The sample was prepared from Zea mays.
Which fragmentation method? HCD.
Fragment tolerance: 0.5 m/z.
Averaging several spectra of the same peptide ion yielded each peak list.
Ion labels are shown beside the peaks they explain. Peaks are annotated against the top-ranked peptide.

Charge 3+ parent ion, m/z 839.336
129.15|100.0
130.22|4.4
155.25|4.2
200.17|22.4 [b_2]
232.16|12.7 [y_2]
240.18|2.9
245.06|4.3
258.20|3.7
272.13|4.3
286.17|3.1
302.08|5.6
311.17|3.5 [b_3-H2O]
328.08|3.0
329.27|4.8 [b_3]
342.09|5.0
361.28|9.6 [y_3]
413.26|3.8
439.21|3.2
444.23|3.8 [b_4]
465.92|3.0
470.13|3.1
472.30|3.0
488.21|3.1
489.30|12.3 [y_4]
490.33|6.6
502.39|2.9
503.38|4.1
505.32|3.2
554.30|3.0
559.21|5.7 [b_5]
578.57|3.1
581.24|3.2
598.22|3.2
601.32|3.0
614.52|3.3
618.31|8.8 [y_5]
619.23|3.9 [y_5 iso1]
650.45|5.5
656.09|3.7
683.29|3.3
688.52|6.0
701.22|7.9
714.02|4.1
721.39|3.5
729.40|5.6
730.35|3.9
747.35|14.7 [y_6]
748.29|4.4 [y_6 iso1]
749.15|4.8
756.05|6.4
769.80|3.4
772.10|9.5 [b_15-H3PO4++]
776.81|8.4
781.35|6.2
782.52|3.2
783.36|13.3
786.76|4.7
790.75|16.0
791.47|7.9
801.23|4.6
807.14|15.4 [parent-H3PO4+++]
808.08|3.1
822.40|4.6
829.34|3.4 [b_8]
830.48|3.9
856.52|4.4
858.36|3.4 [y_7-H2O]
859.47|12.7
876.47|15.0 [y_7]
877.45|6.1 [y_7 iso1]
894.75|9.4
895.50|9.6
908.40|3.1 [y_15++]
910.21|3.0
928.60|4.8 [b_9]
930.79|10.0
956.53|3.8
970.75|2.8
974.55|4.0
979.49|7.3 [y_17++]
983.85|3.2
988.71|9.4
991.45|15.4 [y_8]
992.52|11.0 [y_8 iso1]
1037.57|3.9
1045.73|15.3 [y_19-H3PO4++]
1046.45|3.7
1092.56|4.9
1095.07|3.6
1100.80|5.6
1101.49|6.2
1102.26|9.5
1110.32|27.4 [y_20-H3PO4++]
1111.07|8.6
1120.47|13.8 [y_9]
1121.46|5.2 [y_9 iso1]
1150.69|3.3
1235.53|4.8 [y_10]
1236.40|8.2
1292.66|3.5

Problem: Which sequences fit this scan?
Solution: AKEDDAAKVS[Phospho]GEDEDEEEQEGR [confident, 99%]

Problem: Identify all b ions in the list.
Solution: b2, b3, b4, b5, b8 and b9.

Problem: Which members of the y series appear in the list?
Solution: y2, y3, y4, y5, y6, y7, y8, y9, y10, y15 and y17.

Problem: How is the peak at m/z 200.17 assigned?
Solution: That peak, m/z 200.17, is b_2: the first 2 residues (AK), charge 1+.